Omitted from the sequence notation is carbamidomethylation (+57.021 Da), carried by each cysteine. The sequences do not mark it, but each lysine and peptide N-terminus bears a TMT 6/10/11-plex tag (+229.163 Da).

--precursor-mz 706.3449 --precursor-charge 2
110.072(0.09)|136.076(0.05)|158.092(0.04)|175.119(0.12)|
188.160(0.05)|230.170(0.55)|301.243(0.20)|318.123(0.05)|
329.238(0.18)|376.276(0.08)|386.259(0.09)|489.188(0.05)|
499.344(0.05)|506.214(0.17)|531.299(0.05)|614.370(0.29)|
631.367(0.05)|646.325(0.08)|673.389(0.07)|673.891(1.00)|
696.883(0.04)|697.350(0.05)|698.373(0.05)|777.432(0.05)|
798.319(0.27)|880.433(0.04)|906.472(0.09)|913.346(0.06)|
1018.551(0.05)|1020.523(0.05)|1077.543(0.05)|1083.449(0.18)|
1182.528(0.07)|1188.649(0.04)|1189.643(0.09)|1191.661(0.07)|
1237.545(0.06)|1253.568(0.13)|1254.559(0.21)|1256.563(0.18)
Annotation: 175.119 [y1 +R], 506.214 [y5], 798.319 [y7 +YE], 913.346 [y8 +D], 1083.449 [y10 +GI], 329.238 [b1 +V], 386.259 [b2 +G], 499.344 [b3 +I], 614.370 [b4 +D], 777.432 [b5 +Y], 906.472 [b6 +E], 1020.523 [b8 +GG], 1077.543 [b9 +G], 158.092 [y1-17], 318.123 [y2-17], 489.188 [y5-17], 301.243 [a1], 136.076 [immonium Y], 230.170 [intact tag]
Peptide call: VGIDYEGGGCR
Confidence: confident, 99%
Modified residues: only the fixed ones; Precursor mass error: -0.9 ppm; Bond coverage: 9 of 10; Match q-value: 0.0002; Residues whose order the peaks leave open: none

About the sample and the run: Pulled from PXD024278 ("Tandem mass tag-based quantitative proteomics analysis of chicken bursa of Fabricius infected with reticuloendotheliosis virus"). The biological material was derived from Gallus gallus. Sample conditions: strain: specific-pathogen-free chicken; material: bursa of Fabricius; fraction: 5. Proteins were cut into peptides with trypsin. The fragmentation method was HCD, and the measurements were made on Q Exactive Plus.